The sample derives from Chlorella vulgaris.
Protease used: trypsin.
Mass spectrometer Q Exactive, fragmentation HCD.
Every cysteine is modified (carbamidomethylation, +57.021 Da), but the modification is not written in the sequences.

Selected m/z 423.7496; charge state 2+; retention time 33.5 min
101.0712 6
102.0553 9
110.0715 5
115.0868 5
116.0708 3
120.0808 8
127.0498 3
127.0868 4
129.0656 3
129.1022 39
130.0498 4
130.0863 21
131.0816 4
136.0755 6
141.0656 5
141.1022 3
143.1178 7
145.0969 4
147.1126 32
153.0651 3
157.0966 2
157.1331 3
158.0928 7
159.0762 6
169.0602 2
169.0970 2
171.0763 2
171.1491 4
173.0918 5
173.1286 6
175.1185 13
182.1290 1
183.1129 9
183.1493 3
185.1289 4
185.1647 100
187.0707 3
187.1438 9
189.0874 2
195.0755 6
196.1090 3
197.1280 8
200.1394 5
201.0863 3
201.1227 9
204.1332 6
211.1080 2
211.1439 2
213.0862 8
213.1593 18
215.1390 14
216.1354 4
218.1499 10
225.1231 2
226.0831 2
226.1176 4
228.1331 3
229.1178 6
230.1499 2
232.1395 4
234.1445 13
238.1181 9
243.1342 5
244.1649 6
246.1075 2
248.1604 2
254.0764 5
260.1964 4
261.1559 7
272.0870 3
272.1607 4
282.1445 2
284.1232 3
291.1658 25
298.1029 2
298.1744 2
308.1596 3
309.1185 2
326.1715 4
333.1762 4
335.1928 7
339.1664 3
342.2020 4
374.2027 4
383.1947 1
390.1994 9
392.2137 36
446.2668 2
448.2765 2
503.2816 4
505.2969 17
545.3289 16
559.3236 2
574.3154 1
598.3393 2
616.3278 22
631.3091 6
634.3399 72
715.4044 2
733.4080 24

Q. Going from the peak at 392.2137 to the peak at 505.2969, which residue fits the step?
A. Measured gap 113.0832 versus residue mass 113.0841: a match to leucine or isoleucine (L/I).

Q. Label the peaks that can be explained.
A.
- 147.1126: y1
- 234.1445: y2
- 291.1658: y3
- 392.2137: y4
- 505.2969: y5
- 634.3399: y6
- 733.4080: y7
- 213.1593: b2
- 342.2020: b3
- 129.1022: y1-H2O
- 130.0863: y1-NH3
- 216.1354: y2-H2O
- 374.2027: y4-H2O
- 616.3278: y6-H2O
- 715.4044: y7-H2O
- 185.1647: a2
- 131.0816: internal TG-CO
- 141.0656: internal TG-H2O
- 159.0762: internal TG
- 187.1438: internal LT-CO
- 197.1280: internal LT-H2O
- 201.1227: internal VE-CO
- 211.1080: internal VE-H2O
- 215.1390: internal LT
- 225.1231: internal EL-H2O
- 229.1178: internal VE
- 243.1342: internal EL
- 246.1075: internal TGS
- 272.1607: internal LTG
- 102.0553: E immonium

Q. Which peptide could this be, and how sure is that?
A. LVELTGSK [confident, 99%]

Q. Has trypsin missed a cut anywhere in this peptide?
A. No missed cleavages.

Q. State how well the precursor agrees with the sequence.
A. Taking 423.7502 as the calculated m/z, the error equals -1.4 ppm.

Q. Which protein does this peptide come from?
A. THYLAKOID chloroplastic (D9Q98_002888, A0A9D4TUR0), residues 187 to 194.